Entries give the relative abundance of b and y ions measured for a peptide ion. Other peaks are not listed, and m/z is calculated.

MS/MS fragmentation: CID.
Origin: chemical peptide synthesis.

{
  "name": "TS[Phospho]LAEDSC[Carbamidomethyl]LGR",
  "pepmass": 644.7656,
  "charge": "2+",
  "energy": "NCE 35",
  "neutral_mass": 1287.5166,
  "mz": [232.140,269.053,296.647,345.224,354.161,382.137,418.682,453.174,454.201,505.255,510.743,582.217,592.287,594.242,697.244,707.314,784.276,836.357,907.394,944.307,1020.478,1057.391,1114.412],
  "rel": [220,120,80,150,20,150,40,260,80,220,140,320,709,70,190,999,20,899,529,20,150,60,20],
  "ann": ["y2","b2","y5^2+","y3","y6^2+","b3","y7^2+","b4","y8^2+","y4","y9^2+","b5","y5","y10^2+","b6","y6","b7","y7","y8","b8","y9","b9","b10"]
}

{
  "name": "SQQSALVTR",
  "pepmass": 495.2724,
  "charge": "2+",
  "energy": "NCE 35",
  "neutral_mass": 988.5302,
  "mz": [175.119,216.098,244.663,276.167,323.698,344.156,375.235,387.727,431.188,451.756,488.319,559.356,615.310,646.388,714.378,774.447,815.426],
  "rel": [138,344,69,241,138,138,207,172,103,103,379,207,138,482,172,999,69],
  "ann": ["y1","b2","y4^2+","y2","y6^2+","b3","y3","y7^2+","b4","y8^2+","y4","y5","b6","y6","b7","y7","b8"]
}

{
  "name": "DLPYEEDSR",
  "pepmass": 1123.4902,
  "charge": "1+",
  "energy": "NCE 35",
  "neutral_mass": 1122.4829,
  "mz": [506.221,798.326,895.379,1008.463],
  "rel": [20,40,80,999],
  "ann": ["y4","y6","y7","y8"]
}

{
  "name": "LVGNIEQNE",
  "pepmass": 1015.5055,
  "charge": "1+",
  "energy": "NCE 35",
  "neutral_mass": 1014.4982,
  "mz": [384.224,390.162,497.308,519.205,626.351,632.289,746.332,754.409,803.353,868.452,902.421],
  "rel": [120,90,400,230,340,130,120,619,999,749,70],
  "ann": ["b4","y3","b5","y4","b6","y5","y6","b7","y7","b8","y8"]
}

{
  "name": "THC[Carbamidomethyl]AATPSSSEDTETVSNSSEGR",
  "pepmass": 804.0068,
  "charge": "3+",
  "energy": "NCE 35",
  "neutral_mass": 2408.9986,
  "mz": [232.140,361.183,399.145,418.199,448.215,468.723,470.182,500.711,533.244,535.247,541.219,565.233,583.768,622.746,642.266,649.290,673.270,705.803,736.322,737.791,739.319,749.319,788.315,792.835,826.351,835.390,836.351,837.849,881.365,884.877,913.383,935.401,936.438,938.387,981.903,1000.415,1006.438,1025.419,1065.481,1086.453,1089.940,1118.451,1129.458,1166.528,1244.485,1281.555,1474.575],
  "rel": [20,50,20,10,120,30,20,20,20,180,80,30,20,20,200,270,100,20,999,450,20,30,290,480,10,220,70,330,310,210,10,80,290,180,180,10,30,110,70,20,300,30,40,30,20,30,30],
  "ann": ["y2","y3","b3","y8^2+","y4","y9^2+","b4","b10^2+","y10^2+","y5","b5","b11^2+","y11^2+","b12^2+","b6","y6","b13^2+","y13^2+","y7","b14^2+","b7","y14^2+","b15^2+","y15^2+","b8","y8","y16^2+","b16^2+","b17^2+","y17^2+","b9","y18^2+","y9","b18^2+","b19^2+","b10","y20^2+","b20^2+","y10","y21^2+","b21^2+","b22^2+","b11","y11","b12","y12","b14"]
}

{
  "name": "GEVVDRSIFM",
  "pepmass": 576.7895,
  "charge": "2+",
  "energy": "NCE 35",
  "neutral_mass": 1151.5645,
  "mz": [187.071,286.140,297.127,385.208,410.211,428.730,483.758,497.243,500.235,502.264,548.279,653.344,656.336,743.368,768.371,856.452,867.439,966.508,1003.521],
  "rel": [20,70,539,40,20,30,110,30,20,270,40,40,70,50,140,999,170,50,340],
  "ann": ["b2","b3","y2","b4","y3","b8^2+","y8^2+","y4","b5","b9^2+","y9^2+","y5","b6","b7","y6","b8","y7","y8","b9"]
}

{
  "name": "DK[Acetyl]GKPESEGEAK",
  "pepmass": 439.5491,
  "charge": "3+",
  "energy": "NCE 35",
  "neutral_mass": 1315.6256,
  "mz": [218.150,286.140,310.648,343.161,349.179,404.214,423.696,457.217,471.256,485.727,487.743,516.254,533.257,550.249,585.767,620.289,846.384],
  "rel": [140,170,20,20,10,70,100,20,20,20,10,999,30,110,10,50,100],
  "ann": ["y2","b2","y6^2+","b3","b6^2+","y4","y8^2+","b8^2+","b4","b9^2+","y9^2+","y10^2+","y5","b10^2+","b11^2+","y6","y8"]
}